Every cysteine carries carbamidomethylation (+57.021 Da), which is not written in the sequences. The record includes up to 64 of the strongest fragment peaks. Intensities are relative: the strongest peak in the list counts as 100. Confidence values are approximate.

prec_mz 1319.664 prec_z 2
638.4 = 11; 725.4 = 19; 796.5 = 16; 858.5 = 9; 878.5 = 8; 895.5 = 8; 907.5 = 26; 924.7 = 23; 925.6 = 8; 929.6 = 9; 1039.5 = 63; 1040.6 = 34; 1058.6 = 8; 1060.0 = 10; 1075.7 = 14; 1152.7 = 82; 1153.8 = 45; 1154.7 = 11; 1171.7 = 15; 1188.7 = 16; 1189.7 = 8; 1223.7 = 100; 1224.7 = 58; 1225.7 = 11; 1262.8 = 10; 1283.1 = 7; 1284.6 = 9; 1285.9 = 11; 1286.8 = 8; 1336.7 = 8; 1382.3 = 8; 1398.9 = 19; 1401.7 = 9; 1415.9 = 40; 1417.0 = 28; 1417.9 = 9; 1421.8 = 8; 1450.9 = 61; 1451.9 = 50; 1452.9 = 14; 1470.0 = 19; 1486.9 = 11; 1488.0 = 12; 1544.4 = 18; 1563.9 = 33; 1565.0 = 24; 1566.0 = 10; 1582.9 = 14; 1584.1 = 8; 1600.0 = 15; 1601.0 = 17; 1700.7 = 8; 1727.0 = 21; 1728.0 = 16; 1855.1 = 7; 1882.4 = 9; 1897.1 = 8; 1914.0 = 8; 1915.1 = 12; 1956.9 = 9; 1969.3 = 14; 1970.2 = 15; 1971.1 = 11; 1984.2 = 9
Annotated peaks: {"638.4": "y5", "725.4": "y6 +S", "796.5": "y7 +A", "924.7": "y8 +Q", "1039.5": "y9 +D", "1152.7": "y10 +L", "1223.7": "y11 +A", "1336.7": "y12 +L", "1450.9": "y13 +N", "1563.9": "y14 +L", "1727.0": "y15 +Y", "1855.1": "y16 +Q", "1075.7": "b9", "1188.7": "b10 +L", "1415.9": "b12 +NL", "1486.9": "b13 +A", "1600.0": "b14 +L", "1914.0": "b17 +DQA", "907.5": "y8-17", "895.5": "b8-17", "1058.6": "b9-17", "1171.7": "b10-17", "1398.9": "b12-17", "1582.9": "b14-17", "1897.1": "b17-17", "1284.6": "y22^2 or b11-18", "925.6": "y8 M+1", "1040.6": "y9 M+1", "1153.8": "y10 M+1", "1189.7": "b10 M+1", "1224.7": "y11 M+1", "1417.0": "b12 M+1", "1451.9": "y13 M+1", "1488.0": "b13 M+1", "1565.0": "y14 M+1", "1584.1": "b14-17 M+1", "1601.0": "b14 M+1", "1728.0": "y15 M+1"}
Candidate: ALENLENQYLNLALDQASFESQK (strong, 90%)
Modifications: none | Formula: C115H180N30O41 | Monoisotopic mass: 2637.2922 Da | Intensity explained: 78% | Cleavages seen: 12 of 22 | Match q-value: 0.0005 | Protein match: Ribose ABC transporter (rbsC, Q601Q5) | Location: 86-108 | Species: Mesomycoplasma hyopneumoniae | Precursor neutral mass: 2637.313 Da | Residues the ladder does not order: A1-N7, F19-K23

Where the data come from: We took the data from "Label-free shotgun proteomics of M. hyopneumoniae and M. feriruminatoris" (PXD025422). The study covers Mesomycoplasma hyopneumoniae 232 and Mycoplasma feriruminatoris. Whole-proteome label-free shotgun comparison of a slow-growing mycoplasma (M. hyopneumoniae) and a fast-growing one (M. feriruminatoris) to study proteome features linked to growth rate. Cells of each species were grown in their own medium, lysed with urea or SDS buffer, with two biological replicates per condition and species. Proteins were proteolysed with trypsin. Mass spectrometer: LTQ Orbitrap Velos. Fragmentation method: CID. Fragment m/z values are accurate only to about 0.5.